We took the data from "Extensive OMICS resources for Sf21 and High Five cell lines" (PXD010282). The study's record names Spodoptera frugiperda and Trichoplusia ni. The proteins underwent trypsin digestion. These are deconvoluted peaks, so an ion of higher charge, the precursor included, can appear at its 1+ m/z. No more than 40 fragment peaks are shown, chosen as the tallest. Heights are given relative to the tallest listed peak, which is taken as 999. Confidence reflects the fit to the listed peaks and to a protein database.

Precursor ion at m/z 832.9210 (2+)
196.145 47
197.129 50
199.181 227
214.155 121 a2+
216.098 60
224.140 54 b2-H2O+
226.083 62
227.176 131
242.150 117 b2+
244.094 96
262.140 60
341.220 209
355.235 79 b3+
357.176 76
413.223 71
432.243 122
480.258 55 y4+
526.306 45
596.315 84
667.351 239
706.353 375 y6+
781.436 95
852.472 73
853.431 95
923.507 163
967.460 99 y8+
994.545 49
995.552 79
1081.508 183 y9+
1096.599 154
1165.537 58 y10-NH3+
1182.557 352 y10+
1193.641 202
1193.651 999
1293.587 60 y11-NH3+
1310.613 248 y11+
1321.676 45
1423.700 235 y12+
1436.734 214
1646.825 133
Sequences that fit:
  QLLQTNNFPEFTGR (confidence 0.99)
PTMs: none; Chemical formula: C74H113N21O23; Monoisotopic mass: 1663.8318 Da; Matched intensity: 34%; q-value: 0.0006